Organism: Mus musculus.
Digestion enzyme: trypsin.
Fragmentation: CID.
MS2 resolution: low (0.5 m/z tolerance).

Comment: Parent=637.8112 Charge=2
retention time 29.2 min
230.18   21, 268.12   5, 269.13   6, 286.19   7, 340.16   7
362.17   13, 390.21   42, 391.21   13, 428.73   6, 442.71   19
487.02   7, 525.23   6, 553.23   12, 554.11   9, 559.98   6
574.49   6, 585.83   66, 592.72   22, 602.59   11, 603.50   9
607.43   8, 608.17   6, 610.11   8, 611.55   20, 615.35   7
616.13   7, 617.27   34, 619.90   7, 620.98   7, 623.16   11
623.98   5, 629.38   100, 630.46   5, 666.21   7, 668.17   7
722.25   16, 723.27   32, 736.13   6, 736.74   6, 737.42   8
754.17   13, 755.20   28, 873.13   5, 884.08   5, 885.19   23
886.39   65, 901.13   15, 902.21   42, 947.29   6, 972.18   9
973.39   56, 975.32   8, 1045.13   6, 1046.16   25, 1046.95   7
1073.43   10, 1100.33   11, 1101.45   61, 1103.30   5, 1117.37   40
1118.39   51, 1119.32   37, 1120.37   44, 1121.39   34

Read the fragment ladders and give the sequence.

The precursor sits at m/z 637.8112 with charge 2+, so the neutral mass is 1273.608 Da.

We read the y series from the C-terminus, starting from water plus a proton (19.018):
y(n) 608.17: +589.15 = an open gap
y(n) 722.25: +114.08 = possibly N, or G + G
y(n) 885.19: +162.94 = Y
The gap from the last y ion to the whole peptide (MH+) is 389.43, which corresponds to C(+57.02) with the terminal +229.16

Starting from a proton (1.007), the b series reads from the N-terminus:
b1 390.21: +389.20 = C(+57.02) with the terminal +229.16
b2 553.23: +163.02 = Y
b3 610.11: +56.88 = G
b5 754.17: +144.06 = a gap consistent with G + S
b6 901.13: +146.96 = F
b7 972.18: +71.05 = A
b8 1100.33: +128.15 = Q
How far from the last b ion to MH+ minus water? 156.27 = R

Given the precursor mass, the b ion at 610.11 and the y ion at 608.17 break bonds that are 57.34 apart: G
Given the precursor mass, the b ion at 754.17 and the y ion at 608.17 break bonds that are 86.72 apart: S

Match = (tmt)-C(cam)YGGSFAQR, mass (calc.) = 1273.608 Da.

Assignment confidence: near certain, 99%
Peak annotations:
y5	608.17
y7 +GG	722.25
y8 +Y	885.19
b1 +(tmt)-C(cam)	390.21
b2 +Y	553.23
b3 +G	610.11
b5 +GS	754.17
b6 +F	901.13
b7 +A	972.18
b8 +Q	1100.33
b5-H2O	736.13
a1	362.17
a2	525.23
b1 iso1	391.21